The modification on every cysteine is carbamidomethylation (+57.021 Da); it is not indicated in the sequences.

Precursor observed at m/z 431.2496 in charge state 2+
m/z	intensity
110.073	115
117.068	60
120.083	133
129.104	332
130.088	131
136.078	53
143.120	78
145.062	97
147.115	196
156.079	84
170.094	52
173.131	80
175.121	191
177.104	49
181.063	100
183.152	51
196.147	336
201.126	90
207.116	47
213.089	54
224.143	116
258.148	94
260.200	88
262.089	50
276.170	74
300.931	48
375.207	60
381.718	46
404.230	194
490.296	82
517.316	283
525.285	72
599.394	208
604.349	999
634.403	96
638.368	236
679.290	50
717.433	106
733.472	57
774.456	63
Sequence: SGLSLQTR
Confidence: firm, 99%
Other contenders: none in contention
Mods: none | Formula: C35H64N12O13 | Mass error: +15.2 ppm | Matched intensity: 44% | Cleavages seen: 7 of 7 | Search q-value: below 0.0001 | Observed mass: 860.485 Da
Peak annotations:
110.073	115	n/a
117.068	60	a2
120.083	133	n/a
129.104	332	n/a
130.088	131	n/a
136.078	53	n/a
143.120	78	n/a
145.062	97	b2
147.115	196	n/a
156.079	84	n/a
170.094	52	n/a
173.131	80	internal-LS-CO
175.121	191	y1
177.104	49	n/a
181.063	100	n/a
183.152	51	n/a
196.147	336	n/a
201.126	90	internal-LS
207.116	47	n/a
213.089	54	n/a
224.143	116	n/a
258.148	94	b3
260.200	88	n/a
262.089	50	n/a
276.170	74	y2
300.931	48	n/a
375.207	60	n/a
381.718	46	n/a
404.230	194	y3
490.296	82	n/a
517.316	283	y4
525.285	72	n/a
599.394	208	n/a
604.349	999	y5
634.403	96	n/a
638.368	236	n/a
679.290	50	n/a
717.433	106	y6
733.472	57	n/a
774.456	63	y7

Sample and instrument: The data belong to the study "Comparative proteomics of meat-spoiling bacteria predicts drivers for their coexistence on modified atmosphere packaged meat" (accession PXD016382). The sample: material: bacterial cells; medium: meat simulation medium; time: exponential growth phase. enzyme=trypsin. Fragmentation: HCD; instrument: Q Exactive HF-X.